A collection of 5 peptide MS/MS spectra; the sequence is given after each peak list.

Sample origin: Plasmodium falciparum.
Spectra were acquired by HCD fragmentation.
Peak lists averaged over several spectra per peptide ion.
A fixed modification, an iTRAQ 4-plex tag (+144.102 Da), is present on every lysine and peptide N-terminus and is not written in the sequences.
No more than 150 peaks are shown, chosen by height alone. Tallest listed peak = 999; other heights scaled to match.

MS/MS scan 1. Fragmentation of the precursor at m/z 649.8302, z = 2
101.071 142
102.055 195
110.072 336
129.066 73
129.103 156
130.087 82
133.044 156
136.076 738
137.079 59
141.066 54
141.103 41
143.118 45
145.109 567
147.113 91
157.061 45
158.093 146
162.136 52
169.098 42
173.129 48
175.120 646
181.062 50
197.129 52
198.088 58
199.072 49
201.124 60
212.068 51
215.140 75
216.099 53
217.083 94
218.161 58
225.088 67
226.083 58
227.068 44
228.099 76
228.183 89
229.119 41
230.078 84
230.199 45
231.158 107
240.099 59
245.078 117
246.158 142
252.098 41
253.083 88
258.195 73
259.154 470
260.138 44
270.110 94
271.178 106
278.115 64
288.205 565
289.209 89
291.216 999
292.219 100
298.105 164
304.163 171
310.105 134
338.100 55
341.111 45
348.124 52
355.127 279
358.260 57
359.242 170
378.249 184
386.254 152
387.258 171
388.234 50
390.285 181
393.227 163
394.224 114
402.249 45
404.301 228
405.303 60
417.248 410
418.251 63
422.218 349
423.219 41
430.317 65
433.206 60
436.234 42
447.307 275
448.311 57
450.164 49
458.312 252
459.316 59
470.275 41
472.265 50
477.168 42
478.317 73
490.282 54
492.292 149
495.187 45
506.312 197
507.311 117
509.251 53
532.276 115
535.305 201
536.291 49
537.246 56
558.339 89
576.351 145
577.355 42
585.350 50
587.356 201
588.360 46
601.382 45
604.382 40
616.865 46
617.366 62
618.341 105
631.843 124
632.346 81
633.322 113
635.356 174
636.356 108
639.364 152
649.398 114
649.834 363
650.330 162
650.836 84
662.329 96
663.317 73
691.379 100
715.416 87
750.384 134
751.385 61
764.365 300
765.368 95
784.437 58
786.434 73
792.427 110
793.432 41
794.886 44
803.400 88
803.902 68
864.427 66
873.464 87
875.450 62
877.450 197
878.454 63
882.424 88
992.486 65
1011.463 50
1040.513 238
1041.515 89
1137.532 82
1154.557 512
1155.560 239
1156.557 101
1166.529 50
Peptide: NYITMDELR
Reliability: 99%
Fragment ions: 102.055 Imm-E; 136.076 Imm-Y; 137.079 Imm-Y isotope; 145.109 intact tag; 158.093 y1-NH3; 175.120 y1; 231.158 a1; 259.154 b1; 271.178 y2-NH3; 288.205 y2; 289.209 y2 isotope; 348.124 internal TMD; 394.224 a2; 417.248 y3; 418.251 y3 isotope; 422.218 b2; 423.219 b2 isotope; 477.168 internal TMDE; 509.251 internal YITM; 532.276 y4; 535.305 b3; 618.341 b4-H2O; 649.834 parent 2+; 650.330 parent 2+ isotope; 650.836 parent 2+ 2nd isotope; 663.317 y5; 764.365 y6; 765.368 y6 isotope; 877.450 y7; 878.454 y7 isotope; 882.424 b6; 1011.463 b7; 1040.513 y8; 1041.515 y8 isotope

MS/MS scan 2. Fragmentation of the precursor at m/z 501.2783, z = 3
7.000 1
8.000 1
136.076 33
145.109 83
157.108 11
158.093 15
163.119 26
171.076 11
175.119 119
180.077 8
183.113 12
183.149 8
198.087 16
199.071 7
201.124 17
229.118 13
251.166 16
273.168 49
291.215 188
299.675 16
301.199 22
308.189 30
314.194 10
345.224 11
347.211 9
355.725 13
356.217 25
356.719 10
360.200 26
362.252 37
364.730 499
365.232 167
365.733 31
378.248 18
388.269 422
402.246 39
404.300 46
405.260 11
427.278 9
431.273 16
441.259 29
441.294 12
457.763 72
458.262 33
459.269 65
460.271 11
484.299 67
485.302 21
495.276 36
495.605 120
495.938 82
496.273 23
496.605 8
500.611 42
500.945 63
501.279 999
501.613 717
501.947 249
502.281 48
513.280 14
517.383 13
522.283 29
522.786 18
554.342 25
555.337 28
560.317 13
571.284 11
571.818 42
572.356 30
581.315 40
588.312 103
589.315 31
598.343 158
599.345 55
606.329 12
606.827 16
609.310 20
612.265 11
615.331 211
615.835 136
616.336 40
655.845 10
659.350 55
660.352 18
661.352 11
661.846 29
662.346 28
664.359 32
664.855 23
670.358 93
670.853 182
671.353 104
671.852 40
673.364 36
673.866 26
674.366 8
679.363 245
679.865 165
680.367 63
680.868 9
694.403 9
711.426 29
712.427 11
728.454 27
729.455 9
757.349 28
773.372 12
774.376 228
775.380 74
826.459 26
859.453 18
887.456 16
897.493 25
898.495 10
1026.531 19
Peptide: QSVEADINGLRR
Reliability: 99%
Fragment ions: 145.109 intact tag; 157.108 y1-H2O; 158.093 y1-NH3; 175.119 y1; 201.124 internal VE-CO; 229.118 internal VE; 251.166 y4 2+; 273.168 b1; 299.675 y5-NH3 2+; 308.189 y5 2+; 314.194 y2-NH3; 356.217 y6-NH3 2+; 356.719 y6-NH3 2+ isotope; 360.200 b2; 364.730 y6 2+; 365.232 y6 2+ isotope; 365.733 y6 2+ 2nd isotope; 427.278 y3-NH3; 431.273 a3; 441.259 b3-H2O; 457.763 y8 2+; 458.262 y8 2+ isotope; 459.269 b3; 460.271 b3 isotope; 484.299 y4-NH3; 485.302 y4-NH3 isotope; 495.276 parent-H2O 3+; 495.605 parent-NH3 3+; 495.938 parent-NH3 3+ isotope; 496.273 parent-NH3 3+ 2nd isotope; 496.605 parent-NH3 3+ 3rd isotope; 501.279 parent 3+; 501.613 parent 3+ isotope; 501.947 parent 3+ 2nd isotope; 502.281 parent 3+ 3rd isotope; 513.280 y9-H2O 2+; 522.283 y9 2+; 522.786 y9 2+ isotope; 560.317 a4; 571.284 b4-NH3; 571.818 y10 2+; 588.312 b4; 589.315 b4 isotope; 598.343 y5-NH3; 599.345 y5-NH3 isotope; 606.329 y11-H2O 2+; 606.827 y11-NH3 2+; 615.331 y11 2+; 615.835 y11 2+ isotope; 616.336 y11 2+ 2nd isotope; 655.845 b11-NH3 2+; 659.350 b5; 660.352 b5 isotope; 661.352 b5 2nd isotope; 664.359 b11 2+; 664.855 b11 2+ isotope; 711.426 y6-NH3; 712.427 y6-NH3 isotope; 728.454 y6; 729.455 y6 isotope; 757.349 b6-NH3; 774.376 b6; 775.380 b6 isotope; 826.459 y7-NH3; 887.456 b7; 897.493 y8-NH3; 898.495 y8-NH3 isotope; 1026.531 y9-NH3

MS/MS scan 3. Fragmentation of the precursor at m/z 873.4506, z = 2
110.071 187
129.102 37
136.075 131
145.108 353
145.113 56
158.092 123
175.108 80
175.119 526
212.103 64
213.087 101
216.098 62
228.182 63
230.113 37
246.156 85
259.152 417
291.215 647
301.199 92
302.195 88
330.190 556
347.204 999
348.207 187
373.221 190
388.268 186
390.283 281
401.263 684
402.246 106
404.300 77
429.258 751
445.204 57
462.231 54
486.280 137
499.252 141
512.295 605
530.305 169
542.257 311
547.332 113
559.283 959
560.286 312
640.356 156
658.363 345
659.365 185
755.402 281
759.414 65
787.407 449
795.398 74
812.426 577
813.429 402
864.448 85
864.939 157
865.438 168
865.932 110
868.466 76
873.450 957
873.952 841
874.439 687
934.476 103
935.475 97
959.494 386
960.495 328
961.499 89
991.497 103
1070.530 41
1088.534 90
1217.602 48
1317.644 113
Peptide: NAVTQEFGPVPDTAR
Reliability: 99%
Fragment ions: 145.108 intact tag; 158.092 y1-NH3; 175.119 y1; 212.103 internal TQ-H2O; 213.087 internal PD; 230.113 internal TQ; 246.156 y2; 259.152 b1; 302.195 a2; 330.190 b2; 347.204 y3; 348.207 y3 isotope; 401.263 a3; 429.258 b3; 445.204 y4-NH3; 462.231 y4; 512.295 b4-H2O; 530.305 b4; 542.257 y5-NH3; 559.283 y5; 560.286 y5 isotope; 640.356 b5-H2O; 658.363 b5; 659.365 b5 isotope; 755.402 y7; 759.414 a6; 787.407 b6; 795.398 y8-NH3; 812.426 y8; 813.429 y8 isotope; 864.448 parent-H2O 2+; 864.939 parent-NH3 2+; 865.438 parent-NH3 2+ isotope; 865.932 parent-NH3 2+ 2nd isotope; 873.450 parent 2+; 873.952 parent 2+ isotope; 874.439 parent 2+ 2nd isotope; 934.476 b7; 935.475 b7 isotope; 959.494 y9; 960.495 y9 isotope; 961.499 y9 2nd isotope; 991.497 b8; 1070.530 b9-H2O; 1317.644 y12

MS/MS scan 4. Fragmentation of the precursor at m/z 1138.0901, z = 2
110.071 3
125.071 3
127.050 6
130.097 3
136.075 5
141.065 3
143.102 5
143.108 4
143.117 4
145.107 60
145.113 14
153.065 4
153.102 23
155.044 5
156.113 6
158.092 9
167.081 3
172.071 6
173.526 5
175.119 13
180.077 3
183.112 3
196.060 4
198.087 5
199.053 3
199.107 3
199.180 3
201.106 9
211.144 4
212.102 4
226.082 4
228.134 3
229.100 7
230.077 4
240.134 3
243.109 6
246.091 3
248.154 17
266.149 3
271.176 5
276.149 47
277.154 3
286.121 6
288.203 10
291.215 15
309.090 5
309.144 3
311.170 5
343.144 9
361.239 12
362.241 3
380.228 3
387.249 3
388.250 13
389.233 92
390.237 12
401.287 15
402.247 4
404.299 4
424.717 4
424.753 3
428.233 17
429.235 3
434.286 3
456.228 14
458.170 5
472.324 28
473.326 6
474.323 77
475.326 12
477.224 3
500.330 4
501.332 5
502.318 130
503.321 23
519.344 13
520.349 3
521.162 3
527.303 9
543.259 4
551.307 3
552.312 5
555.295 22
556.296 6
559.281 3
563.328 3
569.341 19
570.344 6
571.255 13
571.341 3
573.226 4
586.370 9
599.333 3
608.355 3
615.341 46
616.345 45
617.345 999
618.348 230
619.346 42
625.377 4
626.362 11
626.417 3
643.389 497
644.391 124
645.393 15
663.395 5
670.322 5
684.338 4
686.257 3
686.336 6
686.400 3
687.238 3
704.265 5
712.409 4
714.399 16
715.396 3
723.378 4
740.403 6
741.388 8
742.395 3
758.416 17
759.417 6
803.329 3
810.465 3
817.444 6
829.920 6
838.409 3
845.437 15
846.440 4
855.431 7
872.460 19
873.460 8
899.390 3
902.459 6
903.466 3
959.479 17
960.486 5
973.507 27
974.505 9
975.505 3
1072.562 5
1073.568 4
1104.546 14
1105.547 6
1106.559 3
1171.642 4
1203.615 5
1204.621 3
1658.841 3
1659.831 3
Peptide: MLLDPMGGIVMTNDGNAILR
Reliability: 99%
Fragment ions: 145.107 intact tag; 158.092 y1-NH3; 172.071 internal GN; 175.119 y1; 201.106 internal PM-CO; 228.134 internal GGI; 229.100 internal PM; 230.077 internal ND; 243.109 internal GNA; 246.091 internal MGG; 248.154 a1; 271.176 y2-NH3; 276.149 b1; 277.154 b1 isotope; 286.121 internal PMG; 288.203 y2; 343.144 internal PMGG; 361.239 a2; 362.241 a2 isotope; 389.233 b2; 390.237 b2 isotope; 401.287 y3; 456.228 internal PMGGI; 472.324 y4; 473.326 y4 isotope; 474.323 a3; 475.326 a3 isotope; 502.318 b3; 503.321 b3 isotope; 555.295 internal PMGGIV; 556.296 internal PMGGIV isotope; 569.341 y5-NH3; 570.344 y5-NH3 isotope; 571.341 y5-NH3 2nd isotope; 586.370 y5; 599.333 b4-H2O; 617.345 b4; 618.348 b4 isotope; 619.346 b4 2nd isotope; 626.362 y6-NH3; 643.389 y6; 644.391 y6 isotope; 645.393 y6 2nd isotope; 686.400 a5; 714.399 b5; 715.396 b5 isotope; 740.403 y7-H2O; 741.388 y7-NH3; 742.395 y7-NH3 isotope; 758.416 y7; 759.417 y7 isotope; 817.444 a6; 829.920 y16 2+; 845.437 b6; 846.440 b6 isotope; 855.431 y8-NH3; 872.460 y8; 873.460 y8 isotope; 902.459 b7; 903.466 b7 isotope; 959.479 b8; 960.486 b8 isotope; 973.507 y9; 974.505 y9 isotope; 975.505 y9 2nd isotope; 1072.562 b9; 1073.568 b9 isotope; 1104.546 y10; 1105.547 y10 isotope; 1106.559 y10 2nd isotope; 1171.642 b10; 1203.615 y11; 1204.621 y11 isotope; 1658.841 y16; 1659.831 y16 isotope

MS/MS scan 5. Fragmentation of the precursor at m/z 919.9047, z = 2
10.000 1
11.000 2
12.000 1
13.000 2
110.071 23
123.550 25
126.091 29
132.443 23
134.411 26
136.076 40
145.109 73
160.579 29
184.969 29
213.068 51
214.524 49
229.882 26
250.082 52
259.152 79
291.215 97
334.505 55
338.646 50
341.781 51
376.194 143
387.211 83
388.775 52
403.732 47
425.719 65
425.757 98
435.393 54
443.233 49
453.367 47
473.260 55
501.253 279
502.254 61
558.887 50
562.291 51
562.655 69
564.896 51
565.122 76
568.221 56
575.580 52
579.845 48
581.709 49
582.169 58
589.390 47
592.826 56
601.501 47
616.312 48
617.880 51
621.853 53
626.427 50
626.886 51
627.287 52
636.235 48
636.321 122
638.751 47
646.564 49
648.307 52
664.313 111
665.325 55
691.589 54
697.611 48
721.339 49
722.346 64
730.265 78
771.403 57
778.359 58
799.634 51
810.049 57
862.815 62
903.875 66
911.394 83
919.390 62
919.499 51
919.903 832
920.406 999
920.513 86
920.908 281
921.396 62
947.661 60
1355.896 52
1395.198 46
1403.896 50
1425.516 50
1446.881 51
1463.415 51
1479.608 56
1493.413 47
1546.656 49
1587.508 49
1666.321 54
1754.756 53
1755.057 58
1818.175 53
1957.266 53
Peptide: NQGGYGGSSSSSSYGSGR
Reliability: 90%
Fragment ions: 136.076 Imm-Y; 145.109 intact tag; 259.152 b1; 376.194 y4; 387.211 b2; 473.260 a4; 501.253 b4; 502.254 b4 isotope; 636.321 a5; 664.313 b5; 665.325 b5 isotope; 721.339 b6; 778.359 b7; 911.394 parent-NH3 2+; 919.903 parent 2+; 920.406 parent 2+ isotope; 920.908 parent 2+ 2nd isotope; 921.396 parent 2+ 3rd isotope